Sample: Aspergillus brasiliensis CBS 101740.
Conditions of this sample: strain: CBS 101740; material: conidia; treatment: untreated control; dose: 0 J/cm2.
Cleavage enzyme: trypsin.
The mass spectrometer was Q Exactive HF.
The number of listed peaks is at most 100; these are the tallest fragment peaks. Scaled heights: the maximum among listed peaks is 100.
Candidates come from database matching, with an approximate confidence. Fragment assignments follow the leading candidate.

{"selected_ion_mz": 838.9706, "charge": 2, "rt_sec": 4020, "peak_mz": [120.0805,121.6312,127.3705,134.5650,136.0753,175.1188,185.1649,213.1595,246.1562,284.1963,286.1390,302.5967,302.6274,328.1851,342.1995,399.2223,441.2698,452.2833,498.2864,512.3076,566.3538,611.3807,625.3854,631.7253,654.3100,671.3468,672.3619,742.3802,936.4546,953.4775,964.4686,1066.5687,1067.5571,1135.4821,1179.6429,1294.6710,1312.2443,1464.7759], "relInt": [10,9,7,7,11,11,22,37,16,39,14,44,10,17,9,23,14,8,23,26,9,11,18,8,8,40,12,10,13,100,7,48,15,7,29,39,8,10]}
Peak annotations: y1 +R at 175.12, y2 +A at 246.16, y6 at 671.35, y7 +A at 742.38, y9 +NP at 953.48, y10 +L at 1066.57, y11 +L at 1179.64, y12 +D at 1294.67, y14 +AV at 1464.78, b2 +VL at 213.16, b3 +A at 284.20, b5 +VD at 498.29, b6 +L at 611.38, y9-NH3 at 936.45, a2 at 185.16, int. AVD at 286.14, int. VDL at 328.19, int. DLL at 342.20, int. LAVD at 399.22, int. VDLL at 441.27
Sequences that fit:
#1 VLAVDLLNPAPQAEAR - 0.99
PTMs: none | Elemental formula: C74H125N21O23 | Precursor error: +0.6 ppm | Explained intensity: 70% | Bond coverage: 10 of 15 | Source protein: 40S ribosomal protein S27 (ASPBRDRAFT_191493, A0A1L9V2T0) | Specificity: one end was not made by the enzyme